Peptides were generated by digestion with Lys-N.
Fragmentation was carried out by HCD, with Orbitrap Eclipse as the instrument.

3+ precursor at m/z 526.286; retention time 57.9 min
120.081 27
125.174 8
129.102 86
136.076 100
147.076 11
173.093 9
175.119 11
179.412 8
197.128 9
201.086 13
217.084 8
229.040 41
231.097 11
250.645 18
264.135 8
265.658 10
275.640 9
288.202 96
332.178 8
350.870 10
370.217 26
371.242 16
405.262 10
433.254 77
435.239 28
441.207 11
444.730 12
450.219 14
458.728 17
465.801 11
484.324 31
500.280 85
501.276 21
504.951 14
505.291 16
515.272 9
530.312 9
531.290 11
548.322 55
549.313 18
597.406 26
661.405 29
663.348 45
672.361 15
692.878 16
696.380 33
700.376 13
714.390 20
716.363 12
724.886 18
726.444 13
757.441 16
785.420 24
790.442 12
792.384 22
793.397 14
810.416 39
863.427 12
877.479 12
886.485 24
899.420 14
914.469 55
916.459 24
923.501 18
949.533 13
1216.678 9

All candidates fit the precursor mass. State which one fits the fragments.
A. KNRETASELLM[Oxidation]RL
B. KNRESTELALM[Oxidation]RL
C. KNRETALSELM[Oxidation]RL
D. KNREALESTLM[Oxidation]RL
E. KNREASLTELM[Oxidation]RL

(A)
The matched b and y ions number 11 for A, 6 for B, 7 for C, 5 for D and 5 for E.

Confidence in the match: 99%
Peak annotations:
* 288.20 = y2
* 371.24 = y3-CH4SO
* 435.24 = y3
* 450.22 = b8-NH3++
* 458.73 = b8++
* 484.32 = y4-CH4SO
* 504.95 = prec-CH4SO+++
* 515.27 = b9++
* 530.31 = y4-H2O
* 531.29 = y4-NH3
* 548.32 = y4
* 597.41 = y5-CH4SO
* 661.41 = y5
* 692.88 = y12-CH4SO++
* 700.38 = b6
* 716.36 = y12-NH3++
* 724.89 = y12++
* 790.44 = y6
* 877.48 = y7
* 899.42 = b8-NH3
* 916.46 = b8